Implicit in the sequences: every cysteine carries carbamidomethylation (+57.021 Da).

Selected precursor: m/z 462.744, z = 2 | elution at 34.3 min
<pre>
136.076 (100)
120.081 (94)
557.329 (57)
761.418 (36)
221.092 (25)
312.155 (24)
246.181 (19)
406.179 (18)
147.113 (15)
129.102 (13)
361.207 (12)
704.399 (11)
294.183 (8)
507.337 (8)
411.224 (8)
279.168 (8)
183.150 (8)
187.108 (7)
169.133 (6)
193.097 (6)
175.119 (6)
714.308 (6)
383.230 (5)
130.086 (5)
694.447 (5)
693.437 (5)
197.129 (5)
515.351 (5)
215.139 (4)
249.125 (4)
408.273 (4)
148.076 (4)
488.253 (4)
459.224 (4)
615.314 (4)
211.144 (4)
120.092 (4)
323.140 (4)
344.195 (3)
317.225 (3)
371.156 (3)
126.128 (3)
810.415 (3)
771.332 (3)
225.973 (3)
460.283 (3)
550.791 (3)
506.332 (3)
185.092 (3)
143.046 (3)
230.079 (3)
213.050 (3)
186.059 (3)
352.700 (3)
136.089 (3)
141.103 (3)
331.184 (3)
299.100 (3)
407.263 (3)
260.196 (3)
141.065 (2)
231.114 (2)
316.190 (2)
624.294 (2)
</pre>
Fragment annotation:
136.076 → imm. Y
120.081 → imm. F
557.329 → y5
761.418 → y7
221.092 → b2
312.155 → int. PVD
246.181 → y2
147.113 → y1
129.102 → y1-H2O
361.207 → y3
704.399 → y6
411.224 → int. PVDV
279.168 → y5^2
169.133 → int. PV-CO
193.097 → a2
130.086 → y1-NH3
197.129 → int. PV
459.224 → int. FPVD
344.195 → int. FPV
352.700 → y6^2
Candidate peptides:
#1 YGFPVDVK, probability 0.99
Mods: none
Formula: C45H65N9O12
Calculated mass: 923.4753 Da
Share of listed intensity explained: 71%
Bond coverage: 6 of 7

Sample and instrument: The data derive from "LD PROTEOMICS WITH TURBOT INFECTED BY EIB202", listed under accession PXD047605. Sample source (organism): Scophthalmus maximus. Sample conditions: material: liver lipid droplets; time: 48 hours post-injection; treatment: PBS injection (control). The proteins were cleaved with trypsin. Instrument = Q Exactive HF; fragmentation = HCD.